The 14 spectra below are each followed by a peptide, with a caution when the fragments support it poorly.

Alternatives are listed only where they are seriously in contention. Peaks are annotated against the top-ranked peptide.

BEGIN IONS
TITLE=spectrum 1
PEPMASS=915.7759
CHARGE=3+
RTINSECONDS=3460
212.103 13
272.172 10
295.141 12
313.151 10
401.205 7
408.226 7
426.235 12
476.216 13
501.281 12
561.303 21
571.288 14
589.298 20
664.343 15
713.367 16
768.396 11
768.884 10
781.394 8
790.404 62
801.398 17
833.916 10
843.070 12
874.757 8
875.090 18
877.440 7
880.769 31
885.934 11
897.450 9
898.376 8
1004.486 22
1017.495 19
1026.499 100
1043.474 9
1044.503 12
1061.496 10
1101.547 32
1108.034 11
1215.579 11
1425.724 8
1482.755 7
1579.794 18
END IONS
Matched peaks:
b4: 426.235
b5: 589.298
b10: 1061.496
b12: 1215.579
b21++: 1017.495
y17-H2O++: 833.916
y18-H2O++: 877.440
b4-H2O: 408.226
b5-H2O: 571.288
b10-H2O: 1043.474
a5: 561.303
Sequence: LPNTYPNSSSPGPGGLGGSVH(cam)YATMAR
Probability: 25%
Alternative assignments: LPNTYPNSSSPGPGGLGGSVHYATM(cam)AR 5%
The site of the modification is ambiguous.

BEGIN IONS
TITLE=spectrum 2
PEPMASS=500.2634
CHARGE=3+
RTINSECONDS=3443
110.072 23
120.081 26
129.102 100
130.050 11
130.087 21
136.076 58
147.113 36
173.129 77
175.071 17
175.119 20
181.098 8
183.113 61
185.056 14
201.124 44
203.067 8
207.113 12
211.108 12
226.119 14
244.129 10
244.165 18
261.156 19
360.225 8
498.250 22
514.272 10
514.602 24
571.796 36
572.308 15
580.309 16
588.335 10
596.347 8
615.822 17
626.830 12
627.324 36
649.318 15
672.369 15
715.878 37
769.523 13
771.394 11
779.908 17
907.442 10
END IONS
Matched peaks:
y1: 147.113
y2: 261.156
y3: 360.225
y5: 588.335
y1-H2O: 129.102
y1-NH3: 130.087
y2-NH3: 244.129
y11-H2O++: 626.830
y11-NH3++: 627.324
b2-H2O: 211.108
a2: 201.124
Sequence: EVQTN(-nh3)DLKEVVNK
Probability: 25%
Alternative assignments: EVQ(-nh3)TNDLKEVVNK 10%
The site of the modification is ambiguous.

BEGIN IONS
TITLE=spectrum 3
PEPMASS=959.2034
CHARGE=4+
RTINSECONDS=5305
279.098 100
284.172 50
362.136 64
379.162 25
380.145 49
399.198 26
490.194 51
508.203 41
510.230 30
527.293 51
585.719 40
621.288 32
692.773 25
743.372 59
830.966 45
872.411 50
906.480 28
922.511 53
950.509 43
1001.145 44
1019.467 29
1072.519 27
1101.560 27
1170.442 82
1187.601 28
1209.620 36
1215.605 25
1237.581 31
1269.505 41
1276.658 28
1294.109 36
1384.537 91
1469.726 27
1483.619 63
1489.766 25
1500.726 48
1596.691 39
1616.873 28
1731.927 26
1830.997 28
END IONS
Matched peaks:
y2: 284.172
y3: 399.198
y4: 527.293
y6: 743.372
y7: 872.411
y8++: 510.230
y9: 1170.442
y9++: 585.719
y10: 1269.505
y11: 1384.537
y11++: 692.773
y12: 1483.619
y13: 1596.691
y21++: 1237.581
y22++: 1294.109
y26++: 1500.726
b2: 279.098
b3: 380.145
b4: 508.203
b5: 621.288
b3-H2O: 362.136
b4-H2O: 490.194
Sequence: DYTQINVGNLELSANHNILQIVDVC(triox)M(ox)ESEKDHK
Probability: 90%
PTMs: trioxidation on C25 and oxidation on M26
Theoretical neutral mass: 3832.7884 Da
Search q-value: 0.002
Order not fixed by the main ion series: D1-Y2, N6-V7, G8-E11, S13-Q20, S28-E29, H32-K33

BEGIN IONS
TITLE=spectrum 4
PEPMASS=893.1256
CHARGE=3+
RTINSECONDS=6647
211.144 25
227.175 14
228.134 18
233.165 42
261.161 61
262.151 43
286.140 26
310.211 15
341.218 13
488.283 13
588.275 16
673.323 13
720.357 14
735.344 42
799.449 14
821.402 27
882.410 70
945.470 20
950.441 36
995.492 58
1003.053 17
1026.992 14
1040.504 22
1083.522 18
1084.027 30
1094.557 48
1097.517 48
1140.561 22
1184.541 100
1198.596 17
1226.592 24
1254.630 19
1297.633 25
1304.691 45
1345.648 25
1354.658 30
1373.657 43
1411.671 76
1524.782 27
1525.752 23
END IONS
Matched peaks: none made
Sequence: no confident match

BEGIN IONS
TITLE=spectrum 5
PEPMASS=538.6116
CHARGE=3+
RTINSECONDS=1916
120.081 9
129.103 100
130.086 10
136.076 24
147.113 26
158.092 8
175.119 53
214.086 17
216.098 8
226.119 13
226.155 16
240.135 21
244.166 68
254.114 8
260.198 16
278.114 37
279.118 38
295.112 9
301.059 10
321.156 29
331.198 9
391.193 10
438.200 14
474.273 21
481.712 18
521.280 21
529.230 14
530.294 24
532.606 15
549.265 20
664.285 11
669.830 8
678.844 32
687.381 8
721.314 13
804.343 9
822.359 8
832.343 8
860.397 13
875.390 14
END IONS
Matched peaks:
y1: 147.113
y2: 244.166
y5: 687.381
y10++: 678.844
y1-H2O: 129.103
y1-NH3: 130.086
y2-H2O: 226.155
y10-H2O++: 669.830
b2-H2O: 240.135
b6-NH3++: 391.193
parent-H2O+++: 532.606
Sequence: EKPKE(cam)EEWEKPK
Probability: 10%
Alternative assignments: EKPKEE(cam)EWEKPK 10%; EKPKEEE(cam)WEKPK 10%; EKPK(cam)EEEWEKPK 5%
The site of the modification is ambiguous.

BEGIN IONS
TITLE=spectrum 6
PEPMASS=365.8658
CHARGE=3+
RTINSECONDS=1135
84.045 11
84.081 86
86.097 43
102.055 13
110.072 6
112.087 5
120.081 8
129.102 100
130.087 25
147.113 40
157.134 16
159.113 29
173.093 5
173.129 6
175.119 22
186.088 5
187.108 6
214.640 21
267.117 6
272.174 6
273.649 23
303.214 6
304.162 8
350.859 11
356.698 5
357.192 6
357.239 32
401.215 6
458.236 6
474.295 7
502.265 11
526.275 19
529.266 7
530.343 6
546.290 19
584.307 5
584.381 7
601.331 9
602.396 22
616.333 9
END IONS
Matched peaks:
y1: 147.113
b4: 458.236
y1-H2O: 129.102
y1-NH3: 130.087
E-H2O immonium: 84.045
K-NH3 immonium: 84.081
E immonium: 102.055
F immonium: 120.081
Sequence: (cam)-SKGQESFKK
Probability: 20%
Alternative assignments: SKGQE(cam)SFKK 5%; SK(cam)GQESFKK 5%
The site of the modification is ambiguous.

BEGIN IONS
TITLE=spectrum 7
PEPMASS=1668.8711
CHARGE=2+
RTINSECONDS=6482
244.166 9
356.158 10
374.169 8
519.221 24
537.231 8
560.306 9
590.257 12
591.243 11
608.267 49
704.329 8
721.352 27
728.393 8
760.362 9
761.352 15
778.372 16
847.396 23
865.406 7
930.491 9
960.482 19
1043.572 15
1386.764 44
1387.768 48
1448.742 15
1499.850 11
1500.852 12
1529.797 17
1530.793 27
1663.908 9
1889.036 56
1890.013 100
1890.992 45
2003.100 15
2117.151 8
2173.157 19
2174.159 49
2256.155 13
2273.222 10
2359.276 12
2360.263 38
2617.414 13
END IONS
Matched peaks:
y2: 244.166
y5: 560.306
y8: 930.491
y9: 1043.572
y12: 1386.764
y13: 1499.850
y19: 2173.157
y21: 2359.276
b4: 374.169
b5: 537.231
b6: 608.267
b7: 721.352
b8: 778.372
b9: 865.406
b15: 1448.742
b4-H2O: 356.158
b5-H2O: 519.221
b6-H2O: 590.257
b8-H2O: 760.362
b9-H2O: 847.396
b10-H2O: 960.482
y12 M+1: 1387.768
y13 M+1: 1500.852
Sequence: (cam)-SAASYALGSISVGNLPEYLPFVLQEITSQPK
Probability: 60%

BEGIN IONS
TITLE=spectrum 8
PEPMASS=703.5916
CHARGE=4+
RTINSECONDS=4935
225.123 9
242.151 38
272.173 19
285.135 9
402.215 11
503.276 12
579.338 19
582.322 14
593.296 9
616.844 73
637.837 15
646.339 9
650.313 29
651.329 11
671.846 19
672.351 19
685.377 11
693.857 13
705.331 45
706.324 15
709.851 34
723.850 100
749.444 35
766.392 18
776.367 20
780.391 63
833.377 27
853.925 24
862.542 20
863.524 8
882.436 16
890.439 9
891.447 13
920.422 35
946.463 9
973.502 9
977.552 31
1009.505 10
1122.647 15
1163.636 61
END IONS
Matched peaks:
y6: 705.331
y7: 776.367
y9: 920.422
b9: 973.502
b11++: 593.296
b12++: 650.313
b13++: 723.850
b14++: 780.391
b15++: 853.925
b16++: 882.436
b17++: 946.463
y3-H2O: 402.215
Sequence: SGAFGHLFRPDNFIFGQSGAGNNW(ox)AK
Probability: 35%

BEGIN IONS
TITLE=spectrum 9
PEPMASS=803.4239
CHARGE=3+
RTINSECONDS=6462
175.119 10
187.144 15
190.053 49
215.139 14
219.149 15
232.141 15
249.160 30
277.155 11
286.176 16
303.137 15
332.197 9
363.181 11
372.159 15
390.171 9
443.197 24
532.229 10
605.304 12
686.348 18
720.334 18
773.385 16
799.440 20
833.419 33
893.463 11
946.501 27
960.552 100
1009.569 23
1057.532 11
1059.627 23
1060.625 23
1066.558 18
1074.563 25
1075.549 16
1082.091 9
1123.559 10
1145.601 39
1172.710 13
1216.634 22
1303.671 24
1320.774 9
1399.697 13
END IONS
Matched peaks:
y6: 686.348
y7: 799.440
y9: 1009.569
y19++: 1066.558
b2: 277.155
b12: 1399.697
y19-H2O++: 1057.532
a2: 249.160
Sequence: LYSFLLNDSPLNPLLASFFSK with a sodium ion in place of a proton (+21.982 Da); the site is not settled
Probability: 40%

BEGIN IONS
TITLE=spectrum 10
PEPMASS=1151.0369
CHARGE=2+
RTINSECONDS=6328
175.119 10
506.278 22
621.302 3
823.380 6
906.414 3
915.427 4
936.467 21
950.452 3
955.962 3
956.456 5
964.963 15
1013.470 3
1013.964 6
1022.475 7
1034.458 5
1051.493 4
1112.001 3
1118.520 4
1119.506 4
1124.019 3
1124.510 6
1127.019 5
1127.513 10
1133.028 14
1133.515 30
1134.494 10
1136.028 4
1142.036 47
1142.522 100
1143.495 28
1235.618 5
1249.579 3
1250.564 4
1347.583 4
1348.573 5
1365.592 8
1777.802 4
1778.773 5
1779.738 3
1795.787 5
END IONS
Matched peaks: none made
Sequence: unknown

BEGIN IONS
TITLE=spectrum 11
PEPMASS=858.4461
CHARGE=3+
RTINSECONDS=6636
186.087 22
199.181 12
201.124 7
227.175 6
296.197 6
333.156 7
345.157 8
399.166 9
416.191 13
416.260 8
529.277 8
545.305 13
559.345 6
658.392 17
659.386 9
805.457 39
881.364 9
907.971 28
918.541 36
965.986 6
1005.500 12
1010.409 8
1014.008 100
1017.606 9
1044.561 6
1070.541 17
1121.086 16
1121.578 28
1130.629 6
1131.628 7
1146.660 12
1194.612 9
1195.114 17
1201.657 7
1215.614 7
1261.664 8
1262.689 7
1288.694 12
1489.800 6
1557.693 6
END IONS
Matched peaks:
y3: 416.260
y4: 545.305
y5: 658.392
y6: 805.457
y7: 918.541
y8: 1017.606
y9: 1146.660
y10: 1261.664
y15++: 907.971
y17++: 1014.008
y18++: 1070.541
y19++: 1121.086
y20++: 1194.612
b2: 186.087
b3: 333.156
y17-NH3++: 1005.500
b4-H2O: 416.191
b5-H2O: 529.277
y20++ M+1: 1195.114
Sequence: ANFTLPDVGDFLDEVLFIELQR + a sodium ion in place of a proton (+21.982 Da) (site open)
Probability: 90%

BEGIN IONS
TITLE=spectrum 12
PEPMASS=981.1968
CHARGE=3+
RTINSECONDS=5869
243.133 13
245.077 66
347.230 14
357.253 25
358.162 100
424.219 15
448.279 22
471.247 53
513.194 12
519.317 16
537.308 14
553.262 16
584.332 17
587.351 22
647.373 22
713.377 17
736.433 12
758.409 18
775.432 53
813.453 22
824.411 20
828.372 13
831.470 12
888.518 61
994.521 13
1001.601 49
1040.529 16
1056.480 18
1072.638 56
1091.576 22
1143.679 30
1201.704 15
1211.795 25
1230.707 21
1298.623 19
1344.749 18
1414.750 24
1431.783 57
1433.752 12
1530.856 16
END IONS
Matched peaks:
y3: 347.230
y4: 448.279
y5: 519.317
y6: 647.373
y7: 775.432
y8: 888.518
y9: 1001.601
y10: 1072.638
y11: 1143.679
y12: 1230.707
y13: 1344.749
y14: 1431.783
y15: 1530.856
b2: 245.077
b3: 358.162
b4: 471.247
b5: 584.332
b6: 713.377
b9: 1056.480
b11: 1298.623
y7-NH3: 758.409
y14-NH3: 1414.750
int. EL: 243.133
Sequence: DELILEGND(cam)IELVSNSAALIQQATTVK
Probability: 30%
Alternative assignments: DELILE(cam)GNDIELVSNSAALIQQATTVK 5%
The site of the modification is ambiguous.

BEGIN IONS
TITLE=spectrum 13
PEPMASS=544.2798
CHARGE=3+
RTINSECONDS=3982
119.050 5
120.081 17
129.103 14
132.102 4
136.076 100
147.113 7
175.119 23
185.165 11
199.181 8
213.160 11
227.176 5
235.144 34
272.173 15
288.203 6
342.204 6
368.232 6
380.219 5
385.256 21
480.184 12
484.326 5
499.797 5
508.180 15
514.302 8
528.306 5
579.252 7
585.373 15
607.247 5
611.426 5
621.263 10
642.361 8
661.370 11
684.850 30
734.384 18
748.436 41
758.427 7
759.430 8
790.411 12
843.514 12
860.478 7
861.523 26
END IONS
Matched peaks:
y1: 175.119
y2: 288.203
y3: 385.256
y4: 484.326
y5: 585.373
y6: 748.436
y7: 861.523
y8++: 499.797
y9++: 528.306
y12++: 684.850
y13++: 734.384
y3-NH3: 368.232
y7-H2O: 843.514
a2: 235.144
Y immonium: 136.076
Sequence: YVD(-h2o)SEGHLYTVPIR
Probability: 45%
Alternative assignments: YVDS(-h2o)EGHLYTVPIR 20%; YVDSE(-h2o)GHLYTVPIR 20%
The site of the modification is ambiguous.

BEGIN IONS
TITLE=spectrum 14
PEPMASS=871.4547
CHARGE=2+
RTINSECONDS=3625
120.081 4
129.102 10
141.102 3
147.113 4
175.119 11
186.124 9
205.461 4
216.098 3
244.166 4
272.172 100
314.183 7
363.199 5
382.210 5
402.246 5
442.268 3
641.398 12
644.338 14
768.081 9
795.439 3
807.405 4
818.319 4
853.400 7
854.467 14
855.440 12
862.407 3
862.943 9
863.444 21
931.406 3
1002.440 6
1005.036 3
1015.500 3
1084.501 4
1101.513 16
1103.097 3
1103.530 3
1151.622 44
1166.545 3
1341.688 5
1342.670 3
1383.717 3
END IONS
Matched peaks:
y1: 147.113
y6: 641.398
b6: 818.319
b7: 931.406
b8: 1002.440
b9: 1101.513
y1-H2O: 129.102
parent-NH3++: 862.943
Sequence: NH(cam)DHQEIAVPVANLK
Probability: 15%
Alternative assignments: (cam)-NHDHQEIAVPVANLK 10%; NHDH(cam)QEIAVPVANLK 10%; NHDHQE(cam)IAVPVANLK 5%
The site of the modification is ambiguous.

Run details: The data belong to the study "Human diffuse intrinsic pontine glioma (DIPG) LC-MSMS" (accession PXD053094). Sample species: Homo sapiens. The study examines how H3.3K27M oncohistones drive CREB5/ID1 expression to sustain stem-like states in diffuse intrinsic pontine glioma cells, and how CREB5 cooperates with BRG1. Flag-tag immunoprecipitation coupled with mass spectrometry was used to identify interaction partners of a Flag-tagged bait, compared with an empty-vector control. Sample conditions: material: anti-Flag immunoprecipitate from whole-cell lysate; extract: Flag affinity pull-down, SDS-PAGE gel bands. Enzymatic digestion was performed using trypsin. Spectra were acquired by HCD fragmentation; the instrument was Q Exactive HF.